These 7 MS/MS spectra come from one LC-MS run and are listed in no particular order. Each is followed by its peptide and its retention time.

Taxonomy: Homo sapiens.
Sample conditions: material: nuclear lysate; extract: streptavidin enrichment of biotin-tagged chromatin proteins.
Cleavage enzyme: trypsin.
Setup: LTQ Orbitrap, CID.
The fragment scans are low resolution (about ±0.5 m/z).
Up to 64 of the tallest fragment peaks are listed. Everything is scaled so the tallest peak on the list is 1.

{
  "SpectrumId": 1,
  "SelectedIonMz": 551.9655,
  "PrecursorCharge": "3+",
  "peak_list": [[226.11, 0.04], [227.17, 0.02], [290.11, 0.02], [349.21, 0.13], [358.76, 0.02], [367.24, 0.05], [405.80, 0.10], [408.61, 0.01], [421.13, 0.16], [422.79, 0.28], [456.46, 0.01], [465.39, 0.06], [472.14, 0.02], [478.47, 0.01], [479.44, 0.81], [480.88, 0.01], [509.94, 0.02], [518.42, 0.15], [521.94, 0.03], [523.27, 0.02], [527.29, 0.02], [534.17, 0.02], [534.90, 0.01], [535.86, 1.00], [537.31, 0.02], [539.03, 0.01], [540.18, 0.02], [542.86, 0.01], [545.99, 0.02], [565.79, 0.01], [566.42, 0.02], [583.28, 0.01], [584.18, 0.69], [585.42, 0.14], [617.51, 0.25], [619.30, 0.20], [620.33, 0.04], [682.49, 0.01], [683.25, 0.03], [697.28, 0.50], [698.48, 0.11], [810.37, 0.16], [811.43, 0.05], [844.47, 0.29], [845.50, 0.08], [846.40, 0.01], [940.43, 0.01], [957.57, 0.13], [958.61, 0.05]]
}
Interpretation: [+229.1629]-LEFPQIIYMDR
Confidence in the match: almost certain
Peak labels: 290.11 = y2; 349.21 = y5++; 358.76 = b4++; 405.80 = y6++; 421.13 = y3; 422.79 = b5++; 479.44 = b6++; 518.42 = y8++; 535.86 = b7++; 584.18 = y4; 617.51 = b8++; 619.30 = b3; 620.33 = b3 isotope; 697.28 = y5; 810.37 = y6; 811.43 = y6 isotope; 844.47 = b5; 845.50 = b5 isotope; 957.57 = b6; 958.61 = b6 isotope
Recorded at 77.5 min

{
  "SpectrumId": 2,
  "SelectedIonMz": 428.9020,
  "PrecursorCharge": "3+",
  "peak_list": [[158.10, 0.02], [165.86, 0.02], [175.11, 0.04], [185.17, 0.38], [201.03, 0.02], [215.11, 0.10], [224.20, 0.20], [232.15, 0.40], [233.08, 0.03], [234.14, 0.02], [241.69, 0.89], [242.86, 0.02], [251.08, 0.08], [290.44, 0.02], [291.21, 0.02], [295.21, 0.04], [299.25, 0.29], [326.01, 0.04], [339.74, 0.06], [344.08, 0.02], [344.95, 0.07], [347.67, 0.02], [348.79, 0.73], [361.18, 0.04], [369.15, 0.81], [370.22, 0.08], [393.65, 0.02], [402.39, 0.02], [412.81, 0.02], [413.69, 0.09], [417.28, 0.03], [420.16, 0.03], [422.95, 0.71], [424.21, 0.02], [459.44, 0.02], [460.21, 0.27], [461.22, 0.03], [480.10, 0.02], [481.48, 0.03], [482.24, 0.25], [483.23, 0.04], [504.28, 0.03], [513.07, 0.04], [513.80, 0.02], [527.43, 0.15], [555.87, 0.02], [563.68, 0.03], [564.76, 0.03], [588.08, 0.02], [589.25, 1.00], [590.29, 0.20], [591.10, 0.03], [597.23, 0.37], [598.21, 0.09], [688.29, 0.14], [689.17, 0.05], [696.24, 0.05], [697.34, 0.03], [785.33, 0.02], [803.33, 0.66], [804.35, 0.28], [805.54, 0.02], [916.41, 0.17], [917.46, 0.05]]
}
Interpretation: [+229.1629]-MVEVDLHGR
Confidence in the match: almost certain
Peak labels: 158.10 = y1-NH3; 175.11 = y1; 185.17 = y3++; 215.11 = y2-NH3; 232.15 = y2; 241.69 = y4++; 299.25 = y5++; 348.79 = y6++; 361.18 = b1; 369.15 = y3; 370.22 = y3 isotope; 413.69 = y7++; 422.95 = prec-H2O+++; 460.21 = b2; 461.22 = b2 isotope; 482.24 = y4; 483.23 = y4 isotope; 527.43 = b7++; 589.25 = b3; 590.29 = b3 isotope; 597.23 = y5; 598.21 = y5 isotope; 688.29 = b4; 689.17 = b4 isotope; 696.24 = y6; 697.34 = y6 isotope; 803.33 = b5; 804.35 = b5 isotope; 916.41 = b6; 917.46 = b6 isotope
Recorded at 17.6 min

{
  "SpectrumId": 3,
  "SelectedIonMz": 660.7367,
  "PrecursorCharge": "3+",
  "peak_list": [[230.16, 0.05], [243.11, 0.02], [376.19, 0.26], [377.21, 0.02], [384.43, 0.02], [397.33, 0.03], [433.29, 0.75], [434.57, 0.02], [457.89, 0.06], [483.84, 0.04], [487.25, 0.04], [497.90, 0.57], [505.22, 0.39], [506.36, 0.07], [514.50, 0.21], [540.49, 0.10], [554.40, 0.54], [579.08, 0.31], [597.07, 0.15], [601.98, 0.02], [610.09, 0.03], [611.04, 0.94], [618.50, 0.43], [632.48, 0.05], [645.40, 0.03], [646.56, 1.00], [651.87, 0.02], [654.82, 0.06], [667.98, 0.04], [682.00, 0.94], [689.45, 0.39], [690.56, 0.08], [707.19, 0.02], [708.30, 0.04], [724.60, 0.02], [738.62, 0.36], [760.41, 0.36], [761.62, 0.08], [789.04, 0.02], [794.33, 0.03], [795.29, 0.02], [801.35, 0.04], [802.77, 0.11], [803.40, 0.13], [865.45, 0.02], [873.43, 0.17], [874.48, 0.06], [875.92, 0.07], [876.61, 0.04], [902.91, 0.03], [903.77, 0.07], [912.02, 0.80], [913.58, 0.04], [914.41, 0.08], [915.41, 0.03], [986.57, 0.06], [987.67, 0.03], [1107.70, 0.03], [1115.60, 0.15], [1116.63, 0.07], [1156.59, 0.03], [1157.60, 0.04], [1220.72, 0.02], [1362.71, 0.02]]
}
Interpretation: [+229.1629]-YK[+229.1629]DEILAALEK[+229.1629]
Confidence in the match: almost certain
Peak labels: 376.19 = y1; 377.21 = y1 isotope; 433.29 = b3++; 487.25 = y2-H2O; 497.90 = b4++; 505.22 = y2; 506.36 = y2 isotope; 554.40 = b5++; 611.04 = b6++; 618.50 = y3; 646.56 = b7++; 682.00 = b8++; 689.45 = y4; 690.56 = y4 isotope; 738.62 = b9++; 760.41 = y5; 803.40 = b10++; 865.45 = b3; 873.43 = y6; 874.48 = y6 isotope; 986.57 = y7; 987.67 = y7 isotope; 1107.70 = b5; 1115.60 = y8; 1116.63 = y8 isotope; 1220.72 = b6; 1362.71 = b8
Recorded at 69.3 min

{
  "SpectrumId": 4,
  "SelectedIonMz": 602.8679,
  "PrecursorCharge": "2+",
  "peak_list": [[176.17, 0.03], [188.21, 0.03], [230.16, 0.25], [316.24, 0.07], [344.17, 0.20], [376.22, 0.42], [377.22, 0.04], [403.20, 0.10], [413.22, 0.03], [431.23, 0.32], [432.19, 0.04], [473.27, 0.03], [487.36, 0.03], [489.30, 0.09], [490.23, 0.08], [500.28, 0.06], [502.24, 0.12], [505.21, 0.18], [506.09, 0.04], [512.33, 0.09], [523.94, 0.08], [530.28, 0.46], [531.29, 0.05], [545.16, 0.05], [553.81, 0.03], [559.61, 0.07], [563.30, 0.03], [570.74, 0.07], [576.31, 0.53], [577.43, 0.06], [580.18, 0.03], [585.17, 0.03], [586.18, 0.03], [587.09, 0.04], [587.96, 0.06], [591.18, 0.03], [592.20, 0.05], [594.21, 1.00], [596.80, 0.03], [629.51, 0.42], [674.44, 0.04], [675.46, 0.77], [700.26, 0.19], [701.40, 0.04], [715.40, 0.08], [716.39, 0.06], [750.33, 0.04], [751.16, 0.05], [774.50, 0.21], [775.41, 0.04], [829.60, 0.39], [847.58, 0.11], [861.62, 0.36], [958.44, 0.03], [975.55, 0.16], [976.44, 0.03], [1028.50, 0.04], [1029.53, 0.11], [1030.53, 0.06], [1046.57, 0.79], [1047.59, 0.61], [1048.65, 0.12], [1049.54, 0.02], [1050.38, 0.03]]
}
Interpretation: [+229.1629]-NSVVAEK[+229.1629]
Confidence in the match: almost certain
Peak labels: 316.24 = a1; 344.17 = b1; 376.22 = y1; 377.22 = y1 isotope; 403.20 = a2; 413.22 = b2-H2O; 431.23 = b2; 432.19 = b2 isotope; 487.36 = y2-H2O; 502.24 = a3; 505.21 = y2; 506.09 = y2 isotope; 512.33 = b3-H2O; 530.28 = b3; 531.29 = b3 isotope; 576.31 = y3; 577.43 = y3 isotope; 594.21 = prec-H2O++; 629.51 = b4; 675.46 = y4; 700.26 = b5; 701.40 = b5 isotope; 774.50 = y5; 775.41 = y5 isotope; 829.60 = b6; 861.62 = y6
Recorded at 9.5 min

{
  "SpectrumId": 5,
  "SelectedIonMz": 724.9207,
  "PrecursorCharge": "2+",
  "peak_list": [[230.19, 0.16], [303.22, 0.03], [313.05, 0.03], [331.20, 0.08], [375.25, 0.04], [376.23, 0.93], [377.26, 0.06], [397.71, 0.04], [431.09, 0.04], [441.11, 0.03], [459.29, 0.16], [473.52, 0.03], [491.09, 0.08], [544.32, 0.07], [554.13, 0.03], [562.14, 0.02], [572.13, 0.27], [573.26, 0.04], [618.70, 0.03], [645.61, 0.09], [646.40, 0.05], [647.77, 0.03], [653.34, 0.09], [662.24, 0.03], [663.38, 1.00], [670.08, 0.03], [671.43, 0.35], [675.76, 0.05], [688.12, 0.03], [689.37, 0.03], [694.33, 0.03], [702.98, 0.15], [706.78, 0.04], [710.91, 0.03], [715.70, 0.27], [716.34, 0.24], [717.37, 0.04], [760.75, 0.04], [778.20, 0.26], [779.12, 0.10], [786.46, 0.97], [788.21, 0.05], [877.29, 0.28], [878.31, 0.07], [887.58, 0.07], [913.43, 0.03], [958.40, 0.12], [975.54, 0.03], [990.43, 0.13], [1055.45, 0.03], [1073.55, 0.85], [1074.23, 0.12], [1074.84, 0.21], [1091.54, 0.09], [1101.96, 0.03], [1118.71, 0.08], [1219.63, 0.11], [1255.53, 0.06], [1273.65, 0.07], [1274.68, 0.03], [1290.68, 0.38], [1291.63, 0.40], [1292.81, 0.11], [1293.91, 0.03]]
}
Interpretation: [+229.1629]-TQLVDTADK[+229.1629]
Confidence in the match: almost certain
Peak labels: 303.22 = a1; 331.20 = b1; 376.23 = y1; 377.26 = y1 isotope; 441.11 = b2-H2O; 459.29 = b2; 491.09 = y2; 562.14 = y3; 572.13 = b3; 573.26 = b3 isotope; 653.34 = b4-H2O; 663.38 = y4; 671.43 = b4; 715.70 = prec-H2O++; 778.20 = y5; 779.12 = y5 isotope; 786.46 = b5; 877.29 = y6; 878.31 = y6 isotope; 887.58 = b6; 958.40 = b7; 990.43 = y7; 1055.45 = b8-H2O; 1073.55 = b8; 1118.71 = y8
Recorded at 17.5 min

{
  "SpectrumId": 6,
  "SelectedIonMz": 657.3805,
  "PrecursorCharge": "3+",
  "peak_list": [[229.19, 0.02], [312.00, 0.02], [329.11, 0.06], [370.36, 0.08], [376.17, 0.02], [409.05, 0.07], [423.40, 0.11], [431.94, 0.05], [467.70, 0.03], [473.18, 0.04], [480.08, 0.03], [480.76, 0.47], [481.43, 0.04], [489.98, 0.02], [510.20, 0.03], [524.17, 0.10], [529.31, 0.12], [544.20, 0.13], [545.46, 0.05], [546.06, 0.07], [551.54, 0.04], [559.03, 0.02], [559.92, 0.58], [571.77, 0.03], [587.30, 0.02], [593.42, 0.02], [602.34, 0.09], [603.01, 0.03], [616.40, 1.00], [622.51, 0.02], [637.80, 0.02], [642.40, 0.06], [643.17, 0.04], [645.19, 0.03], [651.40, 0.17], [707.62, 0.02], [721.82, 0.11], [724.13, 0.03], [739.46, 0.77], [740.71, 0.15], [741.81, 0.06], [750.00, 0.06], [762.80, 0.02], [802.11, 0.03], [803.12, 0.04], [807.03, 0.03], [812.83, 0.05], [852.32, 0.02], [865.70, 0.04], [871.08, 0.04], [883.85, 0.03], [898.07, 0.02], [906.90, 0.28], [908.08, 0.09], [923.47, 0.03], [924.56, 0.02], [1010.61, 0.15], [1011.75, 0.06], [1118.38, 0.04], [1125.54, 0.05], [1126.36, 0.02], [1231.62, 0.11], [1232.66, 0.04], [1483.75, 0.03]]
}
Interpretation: [+229.1629]-K[+229.1629]EEDSAIPITVPGR
Confidence in the match: almost certain
Peak labels: 329.11 = y3; 370.36 = y7++; 423.40 = b3++; 480.76 = b4++; 524.17 = b5++; 529.31 = y5; 559.92 = b6++; 616.40 = b7++; 642.40 = y6; 651.40 = prec-H2O+++; 721.82 = b9++; 739.46 = y7; 923.47 = y9; 924.56 = y9 isotope; 1010.61 = y10; 1011.75 = y10 isotope; 1125.54 = y11; 1126.36 = y11 isotope; 1231.62 = b7; 1232.66 = b7 isotope
Recorded at 33.5 min

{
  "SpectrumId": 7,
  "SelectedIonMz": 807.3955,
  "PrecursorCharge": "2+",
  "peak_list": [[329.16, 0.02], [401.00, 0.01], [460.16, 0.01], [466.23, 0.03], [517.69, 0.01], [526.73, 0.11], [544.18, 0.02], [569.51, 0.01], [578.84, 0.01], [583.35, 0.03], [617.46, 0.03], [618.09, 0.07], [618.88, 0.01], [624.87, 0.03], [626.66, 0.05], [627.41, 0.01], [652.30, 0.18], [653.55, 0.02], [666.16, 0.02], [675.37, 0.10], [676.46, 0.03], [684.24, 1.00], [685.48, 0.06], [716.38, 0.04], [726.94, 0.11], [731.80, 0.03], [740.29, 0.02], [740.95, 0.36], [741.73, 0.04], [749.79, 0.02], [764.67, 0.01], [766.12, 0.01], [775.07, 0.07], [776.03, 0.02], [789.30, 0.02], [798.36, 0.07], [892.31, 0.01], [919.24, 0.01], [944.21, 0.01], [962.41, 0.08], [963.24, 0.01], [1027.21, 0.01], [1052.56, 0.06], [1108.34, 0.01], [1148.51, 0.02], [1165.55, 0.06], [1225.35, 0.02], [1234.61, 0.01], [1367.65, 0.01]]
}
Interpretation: [+229.1629]-VHGEPTSDLSDID
Confidence in the match: almost certain
Peak labels: 466.23 = b2; 526.73 = b8++; 583.35 = b9++; 652.30 = b4; 675.37 = b11-H2O++; 684.24 = b11++; 731.80 = b12-H2O++; 740.95 = b12++; 798.36 = prec-H2O++; 962.41 = y9; 963.24 = y9 isotope; 1052.56 = b8; 1165.55 = b9; 1367.65 = b11
Recorded at 20.8 min